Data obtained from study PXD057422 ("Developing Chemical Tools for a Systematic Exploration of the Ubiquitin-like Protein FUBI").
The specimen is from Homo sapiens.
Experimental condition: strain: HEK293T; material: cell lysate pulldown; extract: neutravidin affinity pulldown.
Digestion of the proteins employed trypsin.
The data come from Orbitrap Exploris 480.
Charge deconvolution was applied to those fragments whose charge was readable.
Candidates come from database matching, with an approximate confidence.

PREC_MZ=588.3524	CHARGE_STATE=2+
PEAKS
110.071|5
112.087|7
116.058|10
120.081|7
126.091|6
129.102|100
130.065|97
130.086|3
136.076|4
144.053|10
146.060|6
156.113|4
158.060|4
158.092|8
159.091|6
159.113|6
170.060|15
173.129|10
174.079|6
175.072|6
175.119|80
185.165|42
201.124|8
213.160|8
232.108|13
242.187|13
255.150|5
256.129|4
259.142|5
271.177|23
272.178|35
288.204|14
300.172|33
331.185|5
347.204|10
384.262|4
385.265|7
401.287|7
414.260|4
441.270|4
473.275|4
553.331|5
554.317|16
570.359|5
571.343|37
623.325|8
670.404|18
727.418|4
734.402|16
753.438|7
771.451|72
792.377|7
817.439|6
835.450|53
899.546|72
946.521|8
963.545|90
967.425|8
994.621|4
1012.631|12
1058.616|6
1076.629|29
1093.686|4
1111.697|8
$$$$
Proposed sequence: VLKTM[Oxidation]WLLR, probability 75%; else VLKTMW[Oxidation]LLR, probability 20%
These differ only in where the modification sits.
Taxon: Gallus gallus | Precursor neutral mass: 1174.690 Da
Fragment assignments, assuming the first:
112.087 → immonium R-NH3
158.092 → y1-NH3
159.091 → immonium W
175.119 → y1
185.165 → a2
213.160 → b2
271.177 → y2-NH3
288.204 → y2
384.262 → y3-NH3
401.287 → y3
473.275 → y7-H2O^2
670.404 → y5-CH4SO
734.402 → y5
771.451 → y6-CH4SO
817.439 → y6-H2O
835.450 → y6
899.546 → y7-CH4SO
946.521 → y7-NH3
963.545 → y7
1012.631 → y8-CH4SO
1058.616 → y8-H2O
1076.629 → y8